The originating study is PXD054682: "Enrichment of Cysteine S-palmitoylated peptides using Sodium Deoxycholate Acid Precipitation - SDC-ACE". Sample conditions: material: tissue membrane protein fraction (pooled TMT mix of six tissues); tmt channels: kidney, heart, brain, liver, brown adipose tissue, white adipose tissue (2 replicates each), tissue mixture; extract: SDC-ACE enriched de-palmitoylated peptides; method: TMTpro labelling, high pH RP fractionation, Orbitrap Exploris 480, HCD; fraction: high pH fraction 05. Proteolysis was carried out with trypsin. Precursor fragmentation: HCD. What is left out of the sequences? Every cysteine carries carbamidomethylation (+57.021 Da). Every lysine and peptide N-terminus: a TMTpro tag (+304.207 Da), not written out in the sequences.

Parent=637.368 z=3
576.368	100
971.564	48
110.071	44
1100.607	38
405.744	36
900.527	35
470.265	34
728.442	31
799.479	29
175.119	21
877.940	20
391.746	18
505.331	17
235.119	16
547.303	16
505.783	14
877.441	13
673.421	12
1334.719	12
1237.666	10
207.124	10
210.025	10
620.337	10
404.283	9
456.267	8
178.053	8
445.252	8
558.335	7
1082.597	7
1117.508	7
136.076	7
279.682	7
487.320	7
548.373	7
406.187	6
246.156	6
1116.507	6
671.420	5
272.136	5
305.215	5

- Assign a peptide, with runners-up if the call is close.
  VTAPHEATAGIIGVNR
ID confidence: very high, 99%
Other possibilities: none close

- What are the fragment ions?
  {"y1": 175.12, "y4": 445.25, "y5": 558.34, "y6": 671.42, "y7": 728.44, "y8": 799.48, "y9": 900.53, "y10": 971.56, "y11": 1100.61, "y12": 1237.67, "y13": 1334.72, "b1": 404.28, "b2": 505.33, "b3": 576.37, "b4": 673.42, "b5 2+": 405.74, "b6 2+": 470.27, "b7 2+": 505.78, "b10 2+": 620.34, "y2-NH3": 272.14, "y11-H2O": 1082.60, "b2-H2O": 487.32, "b8-H2O 2+": 547.30, "a3": 548.37, "internal PH-CO": 207.12, "internal PH": 235.12, "imm(H)": 110.07, "cleaved tag": 305.22}

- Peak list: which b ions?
  b1, b2, b3, b4, b5, b6, b7 and b10.

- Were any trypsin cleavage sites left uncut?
  Zero missed sites.